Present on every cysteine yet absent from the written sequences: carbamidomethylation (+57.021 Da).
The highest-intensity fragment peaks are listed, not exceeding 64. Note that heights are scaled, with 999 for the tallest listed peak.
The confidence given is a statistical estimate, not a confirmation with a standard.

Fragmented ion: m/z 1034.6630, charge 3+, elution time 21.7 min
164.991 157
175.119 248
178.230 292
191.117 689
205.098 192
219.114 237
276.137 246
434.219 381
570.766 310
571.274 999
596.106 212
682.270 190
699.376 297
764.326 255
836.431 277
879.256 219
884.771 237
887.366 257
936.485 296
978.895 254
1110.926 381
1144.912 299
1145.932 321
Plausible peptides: {"AFGES[Phospho]S[Phospho]T[Phospho]ES[Phospho]DEDEEEGCSHKHCVR": "leaning"}
Ions assigned: 175.119 -> y_1 | 191.117 -> a_2 | 205.098 -> int. FG | 219.114 -> b_2 | 276.137 -> b_3 | 434.219 -> y_3 | 570.766 -> y_9++ | 571.274 -> y_4 | 699.376 -> y_5 | 764.326 -> y_12++ | 836.431 -> y_6

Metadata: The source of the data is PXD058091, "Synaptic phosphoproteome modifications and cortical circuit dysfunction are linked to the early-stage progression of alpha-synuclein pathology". Material from Mus musculus was analysed. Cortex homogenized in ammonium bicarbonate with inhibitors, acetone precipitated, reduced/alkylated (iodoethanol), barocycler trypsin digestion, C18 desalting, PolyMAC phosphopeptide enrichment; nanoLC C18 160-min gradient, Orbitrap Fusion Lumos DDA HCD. The sample: strain: C57; material: sensorimotor cortex homogenate; treatment: monomeric alpha-synuclein (control); time: 3 months post-injection; extract: phosphopeptide enrichment (PolyMAC). Digested with trypsin. MS2 spectra: HCD, acquired on Orbitrap Fusion Lumos.